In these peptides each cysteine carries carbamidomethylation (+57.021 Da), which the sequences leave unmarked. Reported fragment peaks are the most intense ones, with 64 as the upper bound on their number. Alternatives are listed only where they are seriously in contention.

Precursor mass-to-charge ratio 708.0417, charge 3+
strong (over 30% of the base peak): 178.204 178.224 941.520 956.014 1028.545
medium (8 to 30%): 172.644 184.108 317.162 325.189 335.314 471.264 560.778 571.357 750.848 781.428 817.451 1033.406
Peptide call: NPPPEFAK(+114.04)VSPCLPVLSR - weak
Fragment annotation:
184.108  a2
471.264  y8++
571.357  y5
941.520  y8
956.014  y16++
1028.545  y9

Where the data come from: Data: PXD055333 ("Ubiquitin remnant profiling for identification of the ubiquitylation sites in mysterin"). In terms of species, the sample is from Homo sapiens. Enzyme: trypsin. Instrument = Orbitrap Fusion Lumos; fragmentation = HCD.